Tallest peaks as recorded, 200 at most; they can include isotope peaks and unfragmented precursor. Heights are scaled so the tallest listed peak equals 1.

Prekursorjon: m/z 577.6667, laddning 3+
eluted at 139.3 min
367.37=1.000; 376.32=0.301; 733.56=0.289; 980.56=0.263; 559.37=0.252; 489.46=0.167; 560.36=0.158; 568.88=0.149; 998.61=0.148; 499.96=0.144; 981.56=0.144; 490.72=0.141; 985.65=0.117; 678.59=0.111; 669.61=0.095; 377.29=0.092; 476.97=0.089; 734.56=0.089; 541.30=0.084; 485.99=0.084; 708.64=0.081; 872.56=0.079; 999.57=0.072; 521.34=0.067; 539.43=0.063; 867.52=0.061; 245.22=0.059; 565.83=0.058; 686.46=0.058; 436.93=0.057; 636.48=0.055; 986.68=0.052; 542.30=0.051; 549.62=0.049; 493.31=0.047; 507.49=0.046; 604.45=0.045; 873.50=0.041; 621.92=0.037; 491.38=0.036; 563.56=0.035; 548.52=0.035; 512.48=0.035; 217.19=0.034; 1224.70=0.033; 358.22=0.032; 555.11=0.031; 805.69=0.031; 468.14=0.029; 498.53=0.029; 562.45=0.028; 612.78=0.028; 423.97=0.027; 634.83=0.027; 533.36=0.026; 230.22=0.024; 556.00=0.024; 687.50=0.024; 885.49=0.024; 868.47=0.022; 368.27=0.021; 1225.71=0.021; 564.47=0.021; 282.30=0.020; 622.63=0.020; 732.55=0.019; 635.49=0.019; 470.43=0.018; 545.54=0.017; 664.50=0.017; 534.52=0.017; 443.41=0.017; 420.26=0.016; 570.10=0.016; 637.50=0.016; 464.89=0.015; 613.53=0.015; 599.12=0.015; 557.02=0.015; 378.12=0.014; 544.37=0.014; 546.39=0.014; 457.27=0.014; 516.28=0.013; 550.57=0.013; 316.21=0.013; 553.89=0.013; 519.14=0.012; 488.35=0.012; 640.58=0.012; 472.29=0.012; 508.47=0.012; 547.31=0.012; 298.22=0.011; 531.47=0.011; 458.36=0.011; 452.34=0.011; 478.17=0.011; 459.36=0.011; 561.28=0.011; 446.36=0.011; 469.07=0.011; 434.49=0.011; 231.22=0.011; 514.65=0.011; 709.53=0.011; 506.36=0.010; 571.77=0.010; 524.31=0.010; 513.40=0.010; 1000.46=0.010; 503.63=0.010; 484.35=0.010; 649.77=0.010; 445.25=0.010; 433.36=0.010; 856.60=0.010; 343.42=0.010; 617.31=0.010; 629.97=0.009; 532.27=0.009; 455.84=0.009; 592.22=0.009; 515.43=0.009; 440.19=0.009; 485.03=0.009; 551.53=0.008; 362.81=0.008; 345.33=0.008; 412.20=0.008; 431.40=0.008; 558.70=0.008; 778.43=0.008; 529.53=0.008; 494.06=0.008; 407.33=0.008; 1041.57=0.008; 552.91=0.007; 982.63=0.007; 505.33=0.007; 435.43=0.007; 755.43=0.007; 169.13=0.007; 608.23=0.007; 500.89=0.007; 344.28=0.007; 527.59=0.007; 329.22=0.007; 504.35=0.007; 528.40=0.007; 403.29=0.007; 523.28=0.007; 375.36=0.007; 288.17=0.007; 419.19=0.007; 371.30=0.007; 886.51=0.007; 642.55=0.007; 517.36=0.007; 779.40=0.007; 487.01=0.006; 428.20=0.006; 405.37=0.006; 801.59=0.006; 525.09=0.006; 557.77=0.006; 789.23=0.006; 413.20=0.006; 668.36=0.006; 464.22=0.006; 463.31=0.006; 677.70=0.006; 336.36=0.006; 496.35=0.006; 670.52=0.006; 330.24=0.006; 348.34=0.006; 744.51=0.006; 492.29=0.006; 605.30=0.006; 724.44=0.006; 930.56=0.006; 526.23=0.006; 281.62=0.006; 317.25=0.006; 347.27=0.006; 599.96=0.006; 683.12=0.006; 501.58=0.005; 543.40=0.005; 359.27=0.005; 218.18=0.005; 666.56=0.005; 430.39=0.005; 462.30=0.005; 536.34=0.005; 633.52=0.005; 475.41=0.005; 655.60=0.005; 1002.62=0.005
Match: EWFTAHIIPFLK(+229.16) - 99%
Modifications: a TMT 6/10/11-plex tag on K12 | Formula: C84[13C]4H128N17[15N]O18 | Calculated mass: 1729.9759 Da | Share of listed intensity explained: 50% | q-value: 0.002 | Order not fixed by the main ion series: E1-W2, F3-I7
Fragment annotation: y4²⁺ 367.37, y1 376.32, y1 iso1 377.29, y2 489.46, b8-H2O²⁺ 490.72, b8²⁺ 499.96, b9²⁺ 548.52, b10²⁺ 621.92, y3 636.48, y3 iso1 637.50, b11-H2O²⁺ 669.61, b11²⁺ 678.59, y10²⁺ 708.64, y4 733.56, y4 iso1 734.56, b7-H2O 867.52, b7-H2O iso1 868.47, b7 885.49, b7 iso1 886.51, b8-H2O 980.56, b8-H2O iso1 981.56, b8 998.61, b8 iso1 999.57, b10-H2O 1224.70, b10-H2O iso1 1225.71

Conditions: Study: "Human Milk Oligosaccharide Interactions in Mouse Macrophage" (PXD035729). Source organism: Mus musculus. Sample conditions: strain: RAW 264.7; material: macrophage cells; extract: streptavidin enrichment of probe-crosslinked proteins. Digest: trypsin. Peptide fragmentation: CID. The fragment scans are low resolution (about ±0.5 m/z).